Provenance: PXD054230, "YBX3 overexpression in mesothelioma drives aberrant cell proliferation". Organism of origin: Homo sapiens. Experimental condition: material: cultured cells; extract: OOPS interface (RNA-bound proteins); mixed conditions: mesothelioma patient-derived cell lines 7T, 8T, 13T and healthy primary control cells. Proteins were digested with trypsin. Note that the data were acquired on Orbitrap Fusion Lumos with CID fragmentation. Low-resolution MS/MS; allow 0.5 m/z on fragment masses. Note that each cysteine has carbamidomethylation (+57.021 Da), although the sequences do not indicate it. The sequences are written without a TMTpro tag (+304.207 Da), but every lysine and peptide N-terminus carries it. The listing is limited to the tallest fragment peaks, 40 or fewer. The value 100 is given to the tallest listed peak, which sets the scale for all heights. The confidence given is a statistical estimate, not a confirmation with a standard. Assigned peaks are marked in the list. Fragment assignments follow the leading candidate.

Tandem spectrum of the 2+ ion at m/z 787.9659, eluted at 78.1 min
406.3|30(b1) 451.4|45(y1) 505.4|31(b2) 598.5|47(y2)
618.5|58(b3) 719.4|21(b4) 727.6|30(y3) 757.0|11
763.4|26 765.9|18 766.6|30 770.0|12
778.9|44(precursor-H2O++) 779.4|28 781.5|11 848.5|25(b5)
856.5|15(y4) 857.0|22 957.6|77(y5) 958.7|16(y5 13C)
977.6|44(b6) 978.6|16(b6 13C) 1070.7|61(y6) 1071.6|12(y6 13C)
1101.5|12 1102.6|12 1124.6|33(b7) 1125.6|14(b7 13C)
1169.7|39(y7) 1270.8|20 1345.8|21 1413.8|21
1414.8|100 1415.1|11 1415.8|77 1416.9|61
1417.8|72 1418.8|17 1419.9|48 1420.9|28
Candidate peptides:
1. TVITEEFK (secure)
Elemental formula: C60[13C]14H121N11[15N]4O21
Backbone bonds with an ion: 7 of 7
Protein: Far upstream element-binding protein 3 (FUBP3, Q96I24)
Position in protein: 76-83
Neutral mass: 1573.917 Da